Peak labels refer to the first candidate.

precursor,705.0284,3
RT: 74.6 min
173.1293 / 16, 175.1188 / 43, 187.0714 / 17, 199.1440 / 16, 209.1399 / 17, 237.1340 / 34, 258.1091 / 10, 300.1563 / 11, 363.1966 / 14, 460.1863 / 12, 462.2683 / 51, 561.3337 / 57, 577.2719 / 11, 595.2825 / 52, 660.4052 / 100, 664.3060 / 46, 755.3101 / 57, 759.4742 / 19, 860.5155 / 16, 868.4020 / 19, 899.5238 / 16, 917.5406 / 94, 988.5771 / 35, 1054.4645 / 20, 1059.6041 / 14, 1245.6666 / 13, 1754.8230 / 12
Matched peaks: 660.4052 y6, 917.5406 y9, 561.3337 y5, 755.3101 b6, 595.2825 b5, 462.2683 y4, 175.1188 y1, 988.5771 y10, 237.1340 b2, 1054.4645 b9, 759.4742 y7, 868.4020 b7, 209.1399 a2, 187.0714 internal AD, 199.1440 internal VV, 860.5155 y8, 899.5238 y9-H2O, 1059.6041 y11, 363.1966 y3, 1245.6666 y13, 460.1863 internal C[+57.0215]LAD, 577.2719 b5-H2O, 300.1563 internal LAD, 258.1091 internal ADA
Best candidate: HVETQC[+57.0215]LADAAGTVVVVSTR
Chance of being right: 99%
Next best: -
Formula: C88H149N27O31S
Precursor error: +0.0 ppm
Share of listed intensity explained: 91%
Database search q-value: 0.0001
Precursor neutral mass: 2112.063 Da
Order not shown by the fragments: H1-V2, E3-Q5, A8-D9, S18-T19

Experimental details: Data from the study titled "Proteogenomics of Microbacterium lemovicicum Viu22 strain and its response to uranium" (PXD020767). Sample: Microbacterium sp. LEw-1055. Experimental condition: strain: Viu22. Cleaved with trypsin. Tandem mass spectra were obtained on Q Exactive HF.